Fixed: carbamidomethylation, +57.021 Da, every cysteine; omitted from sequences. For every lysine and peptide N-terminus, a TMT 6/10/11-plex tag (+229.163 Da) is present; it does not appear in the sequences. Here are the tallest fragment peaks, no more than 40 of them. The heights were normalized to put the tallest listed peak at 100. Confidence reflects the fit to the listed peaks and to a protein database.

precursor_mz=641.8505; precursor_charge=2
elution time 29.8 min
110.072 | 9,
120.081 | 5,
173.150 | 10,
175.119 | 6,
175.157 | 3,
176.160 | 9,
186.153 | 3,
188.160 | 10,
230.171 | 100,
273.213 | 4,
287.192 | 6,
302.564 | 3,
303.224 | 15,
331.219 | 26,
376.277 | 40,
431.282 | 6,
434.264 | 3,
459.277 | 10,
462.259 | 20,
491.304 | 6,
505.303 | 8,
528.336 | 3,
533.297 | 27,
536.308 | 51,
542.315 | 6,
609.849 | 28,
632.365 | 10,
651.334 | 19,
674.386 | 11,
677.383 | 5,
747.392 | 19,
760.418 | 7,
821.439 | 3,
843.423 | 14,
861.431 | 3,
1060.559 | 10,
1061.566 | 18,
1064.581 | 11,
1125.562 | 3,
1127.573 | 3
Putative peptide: TMAVN(+0.98)CK 99%
Molecular formula: C48[13C]8H97N11[15N]2O16S2 | Matched intensity: 61% | Cleavages seen: 6 of 6 | From protein: Titin (Ttn, A2ASS6) | Protein's organism: Mus musculus | Observed mass: 1281.686 Da | Order not shown by the fragments: none
Fragment ions: cleaved tag 230.171, a1 303.224, b1 331.219, y1 376.277, a2 434.264, b2 462.259, a3 505.303, b3 533.297, y2 536.308, b4 632.365, y3 651.334, b5 747.392, y5 821.439

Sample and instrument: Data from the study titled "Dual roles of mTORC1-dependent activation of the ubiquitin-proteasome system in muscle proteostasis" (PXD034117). The sample comes from Mus musculus. The digestion used trypsin. The measurements were made on Q Exactive HF.